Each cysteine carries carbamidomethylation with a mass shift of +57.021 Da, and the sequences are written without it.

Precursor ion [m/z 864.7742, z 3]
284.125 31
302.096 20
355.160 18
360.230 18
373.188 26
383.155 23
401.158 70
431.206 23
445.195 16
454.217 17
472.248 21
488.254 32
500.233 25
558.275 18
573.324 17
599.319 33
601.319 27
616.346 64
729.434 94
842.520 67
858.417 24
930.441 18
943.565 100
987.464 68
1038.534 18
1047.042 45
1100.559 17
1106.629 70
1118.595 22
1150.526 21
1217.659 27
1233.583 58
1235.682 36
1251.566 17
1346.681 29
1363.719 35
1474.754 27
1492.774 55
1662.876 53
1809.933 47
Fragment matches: y3 360.230, y5 616.346, y6 729.434, y7 842.520, y8 943.565, y9 1106.629, y10 1235.682, y11 1363.719, y12 1492.774, y14 1662.876, y15 1809.933, y17++ 1047.042, b5 500.233, b8 930.441, b9 987.464, b10 1100.559, y5-NH3 599.319, y10-H2O 1217.659, y11-NH3 1346.681, y12-H2O 1474.754, y17-NH3++ 1038.534, b4-H2O 383.155, internal PWFGI 601.319
Assignment: VS[Formyl]GEVPWFGIEQEYTLLQQNVK (medium, 75%) or something unlisted (very low, 25%)
Precursor neutral mass: 2591.301 Da

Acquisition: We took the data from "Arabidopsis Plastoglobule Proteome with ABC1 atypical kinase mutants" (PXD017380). The sample was taken from Arabidopsis thaliana. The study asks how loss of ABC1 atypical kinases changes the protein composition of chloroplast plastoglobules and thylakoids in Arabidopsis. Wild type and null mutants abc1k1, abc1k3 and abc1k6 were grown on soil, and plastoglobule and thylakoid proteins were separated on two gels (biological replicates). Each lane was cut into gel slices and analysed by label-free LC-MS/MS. Peptides were generated by digestion with trypsin. The instrument was Q Exactive.